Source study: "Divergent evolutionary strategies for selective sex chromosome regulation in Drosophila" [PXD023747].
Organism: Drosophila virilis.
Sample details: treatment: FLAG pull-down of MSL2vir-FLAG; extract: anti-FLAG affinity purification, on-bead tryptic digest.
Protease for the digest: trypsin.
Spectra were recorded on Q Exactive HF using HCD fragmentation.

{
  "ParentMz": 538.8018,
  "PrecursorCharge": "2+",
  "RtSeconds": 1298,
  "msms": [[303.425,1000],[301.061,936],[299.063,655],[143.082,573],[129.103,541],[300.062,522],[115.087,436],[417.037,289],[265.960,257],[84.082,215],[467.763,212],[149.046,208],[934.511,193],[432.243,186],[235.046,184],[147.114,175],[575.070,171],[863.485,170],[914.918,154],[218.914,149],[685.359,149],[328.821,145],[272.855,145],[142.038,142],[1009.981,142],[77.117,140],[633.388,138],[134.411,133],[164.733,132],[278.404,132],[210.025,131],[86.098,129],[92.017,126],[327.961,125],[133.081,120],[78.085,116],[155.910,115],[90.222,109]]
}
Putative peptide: AAATETKVSAK
Confidence: 90%
Formula: C45H81N13O17 | Theoretical neutral mass: 1075.5873 Da | Share of listed intensity explained: 30% | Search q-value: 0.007 | Neutral mass: 1075.589 Da | Order taken from the database: T4-E5, T6-A10
Fragment ions:
- immonium K-17, 84.082
- a2, 115.087
- y1-18, 129.103
- b2, 143.082
- y1, 147.114
- y8(2+), 432.243
- y9(2+), 467.763
- y6, 633.388
- y8, 863.485
- y9, 934.511